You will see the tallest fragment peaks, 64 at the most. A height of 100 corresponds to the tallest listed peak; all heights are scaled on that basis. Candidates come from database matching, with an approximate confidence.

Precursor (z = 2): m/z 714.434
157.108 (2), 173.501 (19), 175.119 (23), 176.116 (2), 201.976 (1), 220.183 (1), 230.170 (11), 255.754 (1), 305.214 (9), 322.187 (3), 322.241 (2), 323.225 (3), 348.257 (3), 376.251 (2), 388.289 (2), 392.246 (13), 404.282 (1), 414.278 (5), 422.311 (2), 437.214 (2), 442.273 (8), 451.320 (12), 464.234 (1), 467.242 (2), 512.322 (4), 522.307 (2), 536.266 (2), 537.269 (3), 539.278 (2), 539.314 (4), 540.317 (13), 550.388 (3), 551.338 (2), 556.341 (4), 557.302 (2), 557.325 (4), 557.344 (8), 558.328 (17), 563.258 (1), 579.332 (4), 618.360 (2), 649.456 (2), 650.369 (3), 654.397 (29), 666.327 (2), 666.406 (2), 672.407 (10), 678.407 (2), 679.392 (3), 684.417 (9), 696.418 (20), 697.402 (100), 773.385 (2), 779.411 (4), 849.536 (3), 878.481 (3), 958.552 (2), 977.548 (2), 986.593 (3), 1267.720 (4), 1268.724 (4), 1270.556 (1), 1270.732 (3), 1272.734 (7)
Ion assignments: 451.320 -> y1; 550.388 -> y2; 649.456 -> y3; 849.536 -> y5; 986.593 -> y6; 442.273 -> b1; 579.332 -> b2; 650.369 -> b3; 779.411 -> b4; 878.481 -> b5; 977.548 -> b6; 414.278 -> a1; 551.338 -> a2; 305.214 -> cleaved tag
Plausible peptides:
1. [TMTpro]-HHAEVVK[TMTpro], 0.90
Calculated monoisotopic mass: 1426.8542 Da
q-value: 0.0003
From protein: Large ribosomal subunit protein bL21m (Mrpl21, A0A8I5ZYV7)
Species: Rattus norvegicus
Measured neutral mass: 1426.853 Da
Stretches of unproven order: none

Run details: The origin of the sample is Rattus norvegicus. Sample details: material: whole brain. Digestion of the proteins employed trypsin. The instrument in this experiment was Orbitrap Fusion; ions were fragmented by HCD.